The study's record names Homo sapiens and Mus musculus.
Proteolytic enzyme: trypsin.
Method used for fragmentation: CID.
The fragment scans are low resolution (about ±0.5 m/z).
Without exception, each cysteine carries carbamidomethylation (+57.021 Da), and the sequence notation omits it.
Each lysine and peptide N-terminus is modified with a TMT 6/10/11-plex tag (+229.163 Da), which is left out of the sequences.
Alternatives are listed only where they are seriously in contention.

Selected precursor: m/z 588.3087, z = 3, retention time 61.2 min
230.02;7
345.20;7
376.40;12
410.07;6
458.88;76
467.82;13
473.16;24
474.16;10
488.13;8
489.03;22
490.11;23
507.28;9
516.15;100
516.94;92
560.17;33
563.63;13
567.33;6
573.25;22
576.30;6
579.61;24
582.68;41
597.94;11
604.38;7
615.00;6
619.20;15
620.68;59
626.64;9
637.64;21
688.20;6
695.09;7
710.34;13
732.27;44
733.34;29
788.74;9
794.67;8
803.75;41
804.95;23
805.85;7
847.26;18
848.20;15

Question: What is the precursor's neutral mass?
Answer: Neutral mass = 3 × (m/z − 1.00728) = 1761.904 Da.

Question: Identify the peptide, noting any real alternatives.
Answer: DRNWDDIENK
Probability: 0.99
Also possible: none

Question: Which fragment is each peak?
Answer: [(490.11, "y2"), (619.20, "y3"), (732.27, "y4"), (847.26, "y5"), (710.34, "y9 2+"), (345.20, "b1"), (615.00, "b3"), (458.88, "b5 2+"), (516.15, "b6 2+"), (573.25, "b7 2+"), (637.64, "b8 2+"), (507.28, "b6-H2O 2+"), (563.63, "b7-H2O 2+")]